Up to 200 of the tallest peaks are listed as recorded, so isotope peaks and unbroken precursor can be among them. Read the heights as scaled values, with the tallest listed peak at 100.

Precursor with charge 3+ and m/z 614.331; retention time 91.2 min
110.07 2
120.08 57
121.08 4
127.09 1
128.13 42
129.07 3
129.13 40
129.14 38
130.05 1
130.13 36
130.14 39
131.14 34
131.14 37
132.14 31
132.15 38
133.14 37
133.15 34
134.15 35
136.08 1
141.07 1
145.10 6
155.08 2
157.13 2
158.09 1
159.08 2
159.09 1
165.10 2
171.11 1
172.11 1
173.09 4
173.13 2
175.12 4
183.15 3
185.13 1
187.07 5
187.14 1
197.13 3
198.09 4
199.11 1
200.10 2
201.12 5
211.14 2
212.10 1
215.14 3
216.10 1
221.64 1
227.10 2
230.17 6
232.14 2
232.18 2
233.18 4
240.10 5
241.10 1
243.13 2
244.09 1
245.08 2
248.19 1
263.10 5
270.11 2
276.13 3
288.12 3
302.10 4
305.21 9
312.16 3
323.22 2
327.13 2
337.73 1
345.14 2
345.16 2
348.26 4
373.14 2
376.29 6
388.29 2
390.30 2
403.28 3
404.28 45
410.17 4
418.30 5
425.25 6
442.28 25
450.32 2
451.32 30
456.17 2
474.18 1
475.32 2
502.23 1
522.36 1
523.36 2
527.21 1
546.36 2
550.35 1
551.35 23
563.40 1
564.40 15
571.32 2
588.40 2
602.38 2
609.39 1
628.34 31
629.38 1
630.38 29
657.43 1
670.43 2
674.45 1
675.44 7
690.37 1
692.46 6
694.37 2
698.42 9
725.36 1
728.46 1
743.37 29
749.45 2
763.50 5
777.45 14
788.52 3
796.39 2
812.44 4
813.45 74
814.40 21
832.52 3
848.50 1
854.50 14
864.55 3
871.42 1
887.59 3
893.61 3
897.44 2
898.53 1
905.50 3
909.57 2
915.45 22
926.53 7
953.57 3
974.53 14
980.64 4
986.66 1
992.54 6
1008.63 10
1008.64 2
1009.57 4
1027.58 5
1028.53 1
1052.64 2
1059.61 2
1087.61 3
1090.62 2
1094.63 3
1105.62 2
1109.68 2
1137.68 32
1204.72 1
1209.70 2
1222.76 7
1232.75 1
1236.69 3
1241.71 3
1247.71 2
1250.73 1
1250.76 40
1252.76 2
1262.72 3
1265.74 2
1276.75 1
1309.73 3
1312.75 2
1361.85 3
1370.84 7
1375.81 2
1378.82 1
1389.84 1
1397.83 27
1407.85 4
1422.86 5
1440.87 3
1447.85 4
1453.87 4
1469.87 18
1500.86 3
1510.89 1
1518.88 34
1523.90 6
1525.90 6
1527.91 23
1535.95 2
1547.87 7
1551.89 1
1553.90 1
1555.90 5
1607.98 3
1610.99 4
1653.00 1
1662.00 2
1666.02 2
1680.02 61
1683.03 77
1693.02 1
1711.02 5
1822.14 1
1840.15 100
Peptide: [TMTpro]-VFFDITADGEPLGR
Conf.: 0.99
Mods: a TMTpro tag on the N-terminus
Formula: C78[13C]7H130N18[15N]2O25
Bond coverage: 12 of 13
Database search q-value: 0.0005
Specificity: one end was not made by the enzyme
Assignments:
- b4, 813.45
- imm(F), 120.08
- b1, 404.28
- reporter, 128.13
- reporter, 129.13
- reporter, 130.14
- reporter, 132.15
- reporter, 129.14
- reporter, 133.14
- reporter, 131.14
- reporter, 130.13
- reporter, 134.15
- reporter, 131.14
- reporter, 133.15
- y6, 628.34
- reporter, 132.14
- y7, 743.37
- y4, 442.28
- b2, 551.35
- y9, 915.45
- y8, 814.40
- b3, 698.42
- tag ion, 305.21
- b5, 926.53
- a1, 376.29
- y4-NH3, 425.25
- b6, 1027.58
- y1, 175.12
- b6-H2O, 1009.57
- internal DGE, 302.10
- imm(F) M+1, 121.08
- internal FFD, 410.17
- internal TAD, 288.12
- y2, 232.14
- y9-H2O, 897.44
- a3, 670.43
- internal TAD-H2O, 270.11
- y5, 571.32
- internal ADGE, 373.14
- a2, 523.36
- y8-H2O, 796.39
- internal TADG, 345.14
- y10, 1028.53
- a5, 898.53
- y7-H2O, 725.36
- internal ADG, 244.09
- y1-NH3, 158.09
- y4(2+), 221.64

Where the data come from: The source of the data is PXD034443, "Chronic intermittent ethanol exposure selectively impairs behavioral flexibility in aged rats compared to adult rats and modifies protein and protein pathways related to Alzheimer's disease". The origin of the sample is Rattus norvegicus. Sample conditions: material: hippocampus; time: aged (70 weeks old at start); tmt mix: ethanol gavage and water gavage rats; fraction: 4. Digestion protease: trypsin. Instrument for these spectra: Q Exactive HF.